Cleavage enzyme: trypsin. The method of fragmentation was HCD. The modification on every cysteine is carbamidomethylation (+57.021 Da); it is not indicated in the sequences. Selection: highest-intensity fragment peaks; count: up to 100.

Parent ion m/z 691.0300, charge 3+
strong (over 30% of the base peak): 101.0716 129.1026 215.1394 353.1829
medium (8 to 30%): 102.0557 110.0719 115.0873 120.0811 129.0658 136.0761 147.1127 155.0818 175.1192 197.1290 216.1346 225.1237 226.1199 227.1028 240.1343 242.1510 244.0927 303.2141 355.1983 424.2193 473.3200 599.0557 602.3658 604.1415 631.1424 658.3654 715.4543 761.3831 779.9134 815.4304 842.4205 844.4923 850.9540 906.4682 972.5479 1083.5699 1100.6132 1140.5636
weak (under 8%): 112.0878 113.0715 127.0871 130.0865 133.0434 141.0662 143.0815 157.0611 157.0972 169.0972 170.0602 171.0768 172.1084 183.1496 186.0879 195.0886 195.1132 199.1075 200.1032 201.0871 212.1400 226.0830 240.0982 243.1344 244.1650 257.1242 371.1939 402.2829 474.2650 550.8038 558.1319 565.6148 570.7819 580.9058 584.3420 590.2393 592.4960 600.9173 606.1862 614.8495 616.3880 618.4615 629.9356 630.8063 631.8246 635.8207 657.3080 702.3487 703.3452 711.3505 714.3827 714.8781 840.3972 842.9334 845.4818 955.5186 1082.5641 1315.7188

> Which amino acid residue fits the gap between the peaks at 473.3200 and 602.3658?
Measured gap 129.0458 versus residue mass 129.0426: a match to glutamate (E).

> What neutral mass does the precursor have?
In daltons, 2070.068, from (m/z − 1.00728) × 3.

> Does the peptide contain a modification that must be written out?
Negative.

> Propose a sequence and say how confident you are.
  ELQAANESKQQELEAVRK	very high, 99%

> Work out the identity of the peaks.
mz,ion
101.0716,imm Q
102.0557,a1
112.0878,imm R-NH3
129.1026,y1-H2O
130.0865,y1-NH3
147.1127,y1
215.1394,a2
225.1237,b2-H2O
243.1344,b2
257.1242,AAN internal
303.2141,y2
353.1829,b3-H2O
371.1939,b3
402.2829,y3
424.2193,b4-H2O
473.3200,y4
550.8038,y9²⁺
584.3420,y5-H2O
602.3658,y5
614.8495,y10²⁺
658.3654,y11²⁺
714.3827,y12-NH3²⁺
714.8781,y12-NH3²⁺ M+1
715.4543,y6
779.9134,y13²⁺
815.4304,y14²⁺
842.4205,y15-NH3²⁺
844.4923,y7
850.9540,y15²⁺
906.4682,y16-NH3²⁺
955.5186,y8-NH3
972.5479,y8
1083.5699,y9-NH3
1100.6132,y9
1315.7188,y11

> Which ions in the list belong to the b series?
b2 and b3.

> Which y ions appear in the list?
y1, y2, y3, y4, y5, y6, y7, y8, y9, y10, y11, y13, y14 and y15.

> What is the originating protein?
Switch-associated protein 70 (SWAP70, Q9UH65), residues 343 to 360.

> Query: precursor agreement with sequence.
The calculated m/z is 691.0308, so the error is -1.1 ppm.